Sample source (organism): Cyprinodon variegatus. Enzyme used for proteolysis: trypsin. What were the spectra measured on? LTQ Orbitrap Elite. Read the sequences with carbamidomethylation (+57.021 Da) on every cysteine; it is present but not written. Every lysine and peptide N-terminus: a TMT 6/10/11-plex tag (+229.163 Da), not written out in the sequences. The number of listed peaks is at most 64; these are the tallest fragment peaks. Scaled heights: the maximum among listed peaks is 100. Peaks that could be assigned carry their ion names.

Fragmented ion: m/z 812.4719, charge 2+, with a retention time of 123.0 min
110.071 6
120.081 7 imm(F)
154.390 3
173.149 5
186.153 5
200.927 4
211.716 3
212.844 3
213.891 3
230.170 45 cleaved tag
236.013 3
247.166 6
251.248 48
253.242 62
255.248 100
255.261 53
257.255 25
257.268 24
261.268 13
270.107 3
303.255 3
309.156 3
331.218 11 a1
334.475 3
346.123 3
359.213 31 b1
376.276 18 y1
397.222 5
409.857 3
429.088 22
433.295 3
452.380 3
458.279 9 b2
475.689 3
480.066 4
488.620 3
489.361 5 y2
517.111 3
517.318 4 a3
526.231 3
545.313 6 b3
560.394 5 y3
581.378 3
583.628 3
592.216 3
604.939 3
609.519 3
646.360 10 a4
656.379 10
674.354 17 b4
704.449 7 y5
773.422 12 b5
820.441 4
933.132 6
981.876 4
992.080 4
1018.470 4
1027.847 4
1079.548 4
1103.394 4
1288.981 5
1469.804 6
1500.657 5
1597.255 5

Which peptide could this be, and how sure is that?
{"EVSEVFGSAIK": "high, 99%"}

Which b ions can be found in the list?
b1, b2, b3, b4 and b5.

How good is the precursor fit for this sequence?
Compared with the calculated m/z (812.4715), the error amounts to +0.4 ppm.

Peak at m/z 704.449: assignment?
What appears at m/z 704.449 is y5, namely the last 5 residues (GSAIK), charge 1+.

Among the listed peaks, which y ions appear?
y1, y2, y3 and y5.